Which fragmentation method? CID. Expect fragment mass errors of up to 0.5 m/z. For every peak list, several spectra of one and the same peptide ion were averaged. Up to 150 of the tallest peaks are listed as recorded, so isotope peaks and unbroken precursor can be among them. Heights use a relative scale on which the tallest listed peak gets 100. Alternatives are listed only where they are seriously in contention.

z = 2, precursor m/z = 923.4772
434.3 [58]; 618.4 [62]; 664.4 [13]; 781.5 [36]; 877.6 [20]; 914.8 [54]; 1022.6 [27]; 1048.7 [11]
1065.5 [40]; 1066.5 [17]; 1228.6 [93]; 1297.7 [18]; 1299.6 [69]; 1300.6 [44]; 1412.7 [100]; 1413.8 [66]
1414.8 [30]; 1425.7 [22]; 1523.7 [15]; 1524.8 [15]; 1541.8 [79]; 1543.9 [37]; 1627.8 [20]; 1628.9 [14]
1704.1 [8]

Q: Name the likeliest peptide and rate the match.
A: [+304.2054]-ELAYQIC[+57.0215]NEFVR
Confidence: 99%
Alternatives: nothing close

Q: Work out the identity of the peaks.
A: 664.4: y5, 1065.5: y8 +QIC[+57.0215], 1228.6: y9 +Y, 1299.6: y10 +A, 1412.7: y11 +L, 434.3: b1 +[+304.2054]-E, 618.4: b3 +LA, 781.5: b4 +Y, 1022.6: b6 +QI, 1425.7: b9 +C[+57.0215]NE, 914.8: precursor-H2O++, 1066.5: y8 13C, 1300.6: y10 13C, 1413.8: y11 13C